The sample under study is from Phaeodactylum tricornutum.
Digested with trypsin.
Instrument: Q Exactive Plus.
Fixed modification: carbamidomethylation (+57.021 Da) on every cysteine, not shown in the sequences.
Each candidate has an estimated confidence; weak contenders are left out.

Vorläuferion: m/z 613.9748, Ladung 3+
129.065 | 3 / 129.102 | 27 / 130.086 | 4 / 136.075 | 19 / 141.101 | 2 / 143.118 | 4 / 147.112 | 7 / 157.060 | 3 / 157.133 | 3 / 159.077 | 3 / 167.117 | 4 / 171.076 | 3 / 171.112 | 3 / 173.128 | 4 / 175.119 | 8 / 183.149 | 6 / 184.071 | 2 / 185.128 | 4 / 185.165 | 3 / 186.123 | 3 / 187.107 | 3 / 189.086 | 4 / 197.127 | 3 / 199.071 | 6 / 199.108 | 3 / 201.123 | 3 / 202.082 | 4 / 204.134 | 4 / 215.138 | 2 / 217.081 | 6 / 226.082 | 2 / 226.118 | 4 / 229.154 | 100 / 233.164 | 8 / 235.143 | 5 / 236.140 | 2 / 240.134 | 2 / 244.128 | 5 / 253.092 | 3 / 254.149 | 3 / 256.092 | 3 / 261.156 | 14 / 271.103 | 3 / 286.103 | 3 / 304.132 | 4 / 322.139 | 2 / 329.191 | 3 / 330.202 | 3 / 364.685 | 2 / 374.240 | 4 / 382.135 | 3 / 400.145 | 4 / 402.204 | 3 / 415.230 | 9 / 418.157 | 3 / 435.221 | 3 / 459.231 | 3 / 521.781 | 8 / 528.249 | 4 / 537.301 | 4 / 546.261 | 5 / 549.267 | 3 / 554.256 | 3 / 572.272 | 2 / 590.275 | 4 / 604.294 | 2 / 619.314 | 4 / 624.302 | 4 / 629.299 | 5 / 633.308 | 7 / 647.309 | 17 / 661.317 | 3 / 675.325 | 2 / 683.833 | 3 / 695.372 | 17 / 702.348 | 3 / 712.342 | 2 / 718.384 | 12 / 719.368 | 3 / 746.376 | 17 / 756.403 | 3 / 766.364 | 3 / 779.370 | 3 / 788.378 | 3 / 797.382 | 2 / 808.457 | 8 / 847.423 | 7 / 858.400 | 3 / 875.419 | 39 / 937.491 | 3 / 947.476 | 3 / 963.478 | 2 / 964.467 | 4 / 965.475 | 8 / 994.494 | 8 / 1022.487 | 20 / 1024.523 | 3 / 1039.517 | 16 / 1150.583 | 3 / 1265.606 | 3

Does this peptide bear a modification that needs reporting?
None.

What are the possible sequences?
RSASGSTVEFKDTGSTPI
Assignment confidence: 99%
Alternative assignments: n/a

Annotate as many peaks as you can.
SA internal: 159.077
ST-H2O internal: 171.076
TP-CO internal: 171.112
TV-CO internal: 173.128
ST internal: 189.086
DT-H2O internal: 199.071
TP internal: 199.108
TV internal: 201.123
DT internal: 217.081
y_2: 229.154
KD internal: 244.128
y_3: 330.202
b_8-H2O^2: 364.685
b_4: 402.204
b_5: 459.231
b_6-H2O: 528.249
b_6: 546.261
a_7: 619.314
b_12-H2O^2: 624.302
b_7-H2O: 629.299
b_12^2: 633.308
b_7: 647.309
b_13-NH3^2: 675.325
b_13^2: 683.833
b_14^2: 712.342
a_8: 718.384
b_8: 746.376
b_16-H2O^2: 797.382
a_9: 847.423
b_9-NH3: 858.400
b_9: 875.419
y_9-H2O: 947.476
a_10: 994.494
b_10: 1022.487
b_11: 1150.583
b_12: 1265.606
Probably mixed in: GGSSEIGTYINK (2+), giving y_1 147.112, b_3 202.082, y_2 261.156, y_3 374.240, b_5 418.157, y_4 537.301, y_6 695.372, y_7 808.457, y_8 937.491, y_9 1024.523